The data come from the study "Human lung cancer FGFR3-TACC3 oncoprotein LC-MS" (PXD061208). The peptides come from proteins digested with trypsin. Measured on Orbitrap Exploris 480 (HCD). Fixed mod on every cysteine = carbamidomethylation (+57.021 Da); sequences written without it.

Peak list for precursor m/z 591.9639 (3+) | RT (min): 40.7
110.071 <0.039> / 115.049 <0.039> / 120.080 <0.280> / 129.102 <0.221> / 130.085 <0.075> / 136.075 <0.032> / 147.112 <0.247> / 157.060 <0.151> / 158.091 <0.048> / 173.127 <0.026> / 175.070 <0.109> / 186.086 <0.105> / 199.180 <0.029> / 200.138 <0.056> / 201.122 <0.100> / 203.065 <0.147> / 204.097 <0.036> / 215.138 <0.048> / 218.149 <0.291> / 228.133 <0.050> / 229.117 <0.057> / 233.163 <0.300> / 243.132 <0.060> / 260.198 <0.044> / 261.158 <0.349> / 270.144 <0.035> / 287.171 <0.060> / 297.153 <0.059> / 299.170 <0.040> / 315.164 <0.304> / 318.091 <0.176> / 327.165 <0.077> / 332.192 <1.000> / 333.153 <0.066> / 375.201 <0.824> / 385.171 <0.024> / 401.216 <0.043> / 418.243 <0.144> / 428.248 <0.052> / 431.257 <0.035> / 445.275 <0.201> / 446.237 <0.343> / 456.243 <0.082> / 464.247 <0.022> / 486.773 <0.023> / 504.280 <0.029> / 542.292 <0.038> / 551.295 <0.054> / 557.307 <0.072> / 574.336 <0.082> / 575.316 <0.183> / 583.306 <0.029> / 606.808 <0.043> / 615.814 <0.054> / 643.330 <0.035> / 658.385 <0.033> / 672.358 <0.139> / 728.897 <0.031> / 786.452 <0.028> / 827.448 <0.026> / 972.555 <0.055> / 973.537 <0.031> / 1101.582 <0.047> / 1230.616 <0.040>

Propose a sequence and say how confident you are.
SDDILEEGEKNLGNIK [0.99]

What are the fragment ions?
{"147.11": "y1", "260.20": "y2", "431.26": "y4", "658.39": "y6", "486.77": "y9^2+", "1101.58": "y10", "551.30": "y10^2+", "1230.62": "y11", "615.81": "y11^2+", "672.36": "y12^2+", "728.90": "y13^2+", "203.07": "b2", "318.09": "b3", "129.10": "y1-H2O", "130.09": "y1-NH3", "542.29": "y10-H2O^2+", "606.81": "y11-H2O^2+", "175.07": "a2"}

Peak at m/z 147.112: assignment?
mz=147.112; ion=y1; description=the last residue (K), charge 1+

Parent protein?
tRNA (guanine(27)-N(2))-dimethyltransferase (TRMT1L, Q7Z2T5), residues 337 to 352.